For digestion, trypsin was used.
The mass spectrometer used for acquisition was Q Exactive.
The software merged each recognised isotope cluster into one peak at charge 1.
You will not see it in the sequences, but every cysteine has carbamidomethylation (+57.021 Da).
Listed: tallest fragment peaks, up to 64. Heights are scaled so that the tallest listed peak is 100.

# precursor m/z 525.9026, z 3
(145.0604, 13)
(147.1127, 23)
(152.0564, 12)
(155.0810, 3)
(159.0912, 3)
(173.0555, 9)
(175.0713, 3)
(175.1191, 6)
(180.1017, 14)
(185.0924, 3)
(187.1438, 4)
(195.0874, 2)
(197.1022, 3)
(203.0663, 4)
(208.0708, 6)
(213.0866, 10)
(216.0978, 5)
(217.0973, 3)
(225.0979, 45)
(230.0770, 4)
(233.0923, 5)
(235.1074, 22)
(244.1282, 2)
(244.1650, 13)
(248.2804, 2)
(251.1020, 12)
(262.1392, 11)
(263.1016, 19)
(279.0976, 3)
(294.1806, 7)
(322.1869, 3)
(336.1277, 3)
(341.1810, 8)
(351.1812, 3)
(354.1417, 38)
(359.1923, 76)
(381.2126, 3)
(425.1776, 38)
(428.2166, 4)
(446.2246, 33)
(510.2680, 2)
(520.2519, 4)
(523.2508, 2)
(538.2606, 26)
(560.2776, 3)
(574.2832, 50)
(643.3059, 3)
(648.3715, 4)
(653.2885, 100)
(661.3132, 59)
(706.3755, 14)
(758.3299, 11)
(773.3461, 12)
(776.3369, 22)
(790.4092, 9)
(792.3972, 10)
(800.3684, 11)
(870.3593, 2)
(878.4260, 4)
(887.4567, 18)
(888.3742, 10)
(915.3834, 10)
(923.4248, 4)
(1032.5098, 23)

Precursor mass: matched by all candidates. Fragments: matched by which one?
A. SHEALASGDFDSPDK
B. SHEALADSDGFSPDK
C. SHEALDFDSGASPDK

Option C, SHEALDFDSGASPDK.

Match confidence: secure
Fragment annotation: 145.0604 internal SG; 147.1127 y1; 175.0713 internal DS-CO; 180.1017 y3++; 185.0924 internal SP; 197.1022 a2; 203.0663 internal DS; 213.0866 internal PD; 216.0978 internal SGA; 225.0979 b2; 235.1074 internal DF-CO; 244.1282 y2-H2O; 262.1392 y2; 263.1016 internal DF; 336.1277 b3-H2O; 341.1810 y3-H2O; 354.1417 b3; 359.1923 y3; 425.1776 b4; 428.2166 y4-H2O; 446.2246 y4; 510.2680 a5; 520.2519 b5-H2O; 538.2606 b5; 574.2832 y6; 643.3059 y7-H2O; 653.2885 b6; 661.3132 y7; 758.3299 y8-H2O; 776.3369 y8; 915.3834 b8